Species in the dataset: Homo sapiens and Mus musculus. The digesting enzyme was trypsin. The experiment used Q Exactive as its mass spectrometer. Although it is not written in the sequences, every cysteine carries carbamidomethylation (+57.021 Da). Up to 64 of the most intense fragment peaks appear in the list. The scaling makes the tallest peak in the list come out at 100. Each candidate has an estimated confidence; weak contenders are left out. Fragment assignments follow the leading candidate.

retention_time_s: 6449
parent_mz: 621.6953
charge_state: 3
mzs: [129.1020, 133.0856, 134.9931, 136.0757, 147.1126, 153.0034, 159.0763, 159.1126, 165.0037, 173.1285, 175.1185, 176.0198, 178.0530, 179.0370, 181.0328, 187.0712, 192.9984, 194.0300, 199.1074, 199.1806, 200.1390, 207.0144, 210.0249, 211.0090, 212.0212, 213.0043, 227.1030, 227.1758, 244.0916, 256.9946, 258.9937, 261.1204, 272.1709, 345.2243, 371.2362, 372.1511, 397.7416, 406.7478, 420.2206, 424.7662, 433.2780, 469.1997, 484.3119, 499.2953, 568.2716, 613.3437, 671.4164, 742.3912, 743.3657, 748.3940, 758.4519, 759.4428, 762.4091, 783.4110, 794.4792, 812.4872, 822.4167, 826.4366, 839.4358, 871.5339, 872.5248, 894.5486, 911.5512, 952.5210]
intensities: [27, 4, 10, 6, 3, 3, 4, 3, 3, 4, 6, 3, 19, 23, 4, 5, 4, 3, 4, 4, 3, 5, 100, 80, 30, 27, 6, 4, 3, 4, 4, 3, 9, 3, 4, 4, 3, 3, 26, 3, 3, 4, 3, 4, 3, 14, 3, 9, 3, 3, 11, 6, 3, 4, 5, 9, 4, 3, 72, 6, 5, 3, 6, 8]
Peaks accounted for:
- 175.1185: y1
- 199.1806: a2
- 227.1758: b2
- 272.1709: y2
- 371.2362: y3
- 372.1511: internal ENQ
- 397.7416: b7-18^2
- 406.7478: b7^2
- 420.2206: y7^2
- 469.1997: internal PENQ
- 484.3119: b4
- 499.2953: y4
- 568.2716: internal PENQV
- 613.3437: y5
- 742.3912: y6
- 794.4792: b7-18
- 812.4872: b7
- 822.4167: y7-17
- 839.4358: y7
- 911.5512: b8
- 952.5210: y8
Proposed peptides: {"LLKEIQSVLPENQVPR": 0.99}
Error: +0.8 ppm | Explained intensity: 31% | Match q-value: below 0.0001 | From protein: 1,25-dihydroxyvitamin D(3) 24-hydroxylase, mitochondrial (CYP24A1, Q07973) | Location: 352-367 | Species: Homo sapiens | Observed mass: 1862.064 Da | Residues whose order the peaks leave open: K3-E4, I5-S7